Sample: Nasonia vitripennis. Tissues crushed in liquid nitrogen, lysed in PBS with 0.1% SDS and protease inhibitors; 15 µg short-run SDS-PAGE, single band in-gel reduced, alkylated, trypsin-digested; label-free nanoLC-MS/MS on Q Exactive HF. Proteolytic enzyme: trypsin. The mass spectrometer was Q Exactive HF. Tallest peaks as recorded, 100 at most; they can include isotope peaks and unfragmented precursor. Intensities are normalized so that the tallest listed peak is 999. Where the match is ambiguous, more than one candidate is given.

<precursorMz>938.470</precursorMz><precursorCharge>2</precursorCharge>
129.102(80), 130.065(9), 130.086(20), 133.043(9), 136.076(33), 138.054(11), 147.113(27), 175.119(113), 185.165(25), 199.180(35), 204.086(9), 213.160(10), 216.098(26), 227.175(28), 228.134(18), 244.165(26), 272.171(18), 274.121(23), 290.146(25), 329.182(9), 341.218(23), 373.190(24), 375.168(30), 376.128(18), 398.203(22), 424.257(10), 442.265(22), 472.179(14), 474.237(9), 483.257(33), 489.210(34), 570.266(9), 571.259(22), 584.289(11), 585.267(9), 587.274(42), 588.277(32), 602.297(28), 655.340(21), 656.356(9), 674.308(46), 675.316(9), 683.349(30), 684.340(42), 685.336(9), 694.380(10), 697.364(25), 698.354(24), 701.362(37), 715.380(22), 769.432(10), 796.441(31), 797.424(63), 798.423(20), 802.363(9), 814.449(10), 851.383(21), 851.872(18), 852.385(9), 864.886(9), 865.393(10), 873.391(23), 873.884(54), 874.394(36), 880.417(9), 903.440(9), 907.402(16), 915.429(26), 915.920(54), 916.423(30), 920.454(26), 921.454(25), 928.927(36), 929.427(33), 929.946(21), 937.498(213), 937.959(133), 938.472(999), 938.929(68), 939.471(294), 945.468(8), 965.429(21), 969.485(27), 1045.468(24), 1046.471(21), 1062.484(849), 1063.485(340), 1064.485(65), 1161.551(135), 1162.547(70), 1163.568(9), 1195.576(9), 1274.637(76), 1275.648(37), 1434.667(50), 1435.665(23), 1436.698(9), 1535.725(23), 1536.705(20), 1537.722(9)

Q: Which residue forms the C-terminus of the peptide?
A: Arginine (R)

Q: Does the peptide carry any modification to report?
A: Yes. Reportable: carbamidomethylation on C5.

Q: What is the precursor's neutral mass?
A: The calculation (m/z − 1.00728) × 2 returns 1874.925 Da.

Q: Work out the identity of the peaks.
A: prec++ 938.472, y9 1062.484, y9 isotope 1063.485, y10 1161.551, y1 175.119, y11 1274.637, y10 isotope 1162.547, y9 2nd isotope 1064.485, b7-NH3 797.424, y12 1434.667, y6 674.308, y5 587.274, y11 isotope 1275.648, a2 199.180, int LNTC(cam) 489.210, Imm-Y 136.076, y5 isotope 588.277, b7-H2O 796.441, int TC(cam)L 375.168, b2 227.175, b5 602.297, int NT 216.098, int LV-CO 185.165, y2 290.146, b6-H2O 697.364, b6-NH3 698.354, int C(cam)LV 373.190, b3 341.218, y12 isotope 1435.665, y13 1535.725, int C(cam)L 274.121, b6 715.380, b4 442.265, y8 965.429, prec-NH3++ 929.946, b7-NH3 isotope 798.423, int LN 228.134, int NTC(cam) 376.128, b5-H2O 584.289, b7 814.449, int LV 213.160, b4-H2O 424.257, int LNT 329.182, y6 isotope 675.316, int TC(cam)LV 474.237, y7 802.363, b5-NH3 585.267, Imm-C(cam) 133.043

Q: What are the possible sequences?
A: LLNTC(cam)LVPYQSPAEDR
Estimated probability: 99%
Could also be: none

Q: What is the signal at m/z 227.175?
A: The peak at m/z 227.175 comes from b2, that is, the first 2 residues (LL), charge 1+.

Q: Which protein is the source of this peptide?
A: Sister chromatid cohesion protein PDS5 homolog B (A0A7M7PYP8), residues 451 to 466 (not unique: other genes encoding it, 3).

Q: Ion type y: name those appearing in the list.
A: y1, y2, y5, y6, y7, y8, y9, y10, y11, y12 and y13.